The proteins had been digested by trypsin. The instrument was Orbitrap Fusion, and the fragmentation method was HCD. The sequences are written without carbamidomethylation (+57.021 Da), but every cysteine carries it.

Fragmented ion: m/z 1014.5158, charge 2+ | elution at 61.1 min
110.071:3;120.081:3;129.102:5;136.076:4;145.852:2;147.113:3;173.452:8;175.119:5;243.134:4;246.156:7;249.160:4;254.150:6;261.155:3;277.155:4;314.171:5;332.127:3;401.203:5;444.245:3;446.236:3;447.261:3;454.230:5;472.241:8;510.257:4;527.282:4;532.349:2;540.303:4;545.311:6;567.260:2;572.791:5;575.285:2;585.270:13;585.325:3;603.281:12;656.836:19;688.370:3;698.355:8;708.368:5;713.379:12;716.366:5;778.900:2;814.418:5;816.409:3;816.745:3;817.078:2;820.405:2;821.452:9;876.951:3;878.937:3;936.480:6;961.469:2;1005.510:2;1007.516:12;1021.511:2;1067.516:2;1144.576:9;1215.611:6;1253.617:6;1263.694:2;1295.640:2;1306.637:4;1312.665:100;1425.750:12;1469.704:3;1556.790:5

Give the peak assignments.
175.119  y1 +R
246.156  y2 +A
446.236  y4 +AE
708.368  y6 +YV
821.452  y7 +I
936.480  y8 +D
1007.516  y9 +A
1144.576  y10 +H
572.791  y10^2
1215.611  y11 +A
1312.665  y12 +P
656.836  y12^2
1425.750  y13 +L
713.379  y13^2
1556.790  y14 +M
778.900  y14^2
814.418  y15^2 +A
878.937  y16^2 +E
401.203  b4
472.241  b5 +A
603.281  b6 +M
716.366  b7 +L
1021.511  b10 +PAH
1295.640  y12-NH3
254.150  b3-H2O
454.230  b5-H2O
585.270  b6-H2O
698.355  b7-H2O
444.245  a5
575.285  a6
688.370  a7
1005.510  precursor-H2O^2
243.134  internal LE
249.160  internal IY-CO
277.155  internal IY
314.171  internal LEA
332.127  internal EAM
447.261  internal IYVA
110.071  imm H
136.076  imm Y

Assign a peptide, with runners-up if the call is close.
1) GTLEAMLPAHADIYVAEAR - near certain

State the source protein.
Formyltetrahydrofolate deformylase (purU, A0AA86E007, Sulfurospirillum multivorans), residues 65 to 83.

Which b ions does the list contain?
b4, b5, b6, b7 and b10.

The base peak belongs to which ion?
The signal at m/z 1312.665 corresponds to y12, namely the last 12 residues (PAHADIYVAEAR), charge 1+.

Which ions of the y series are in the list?
y1, y2, y4, y6, y7, y8, y9, y10, y11, y12, y13, y14, y15 and y16.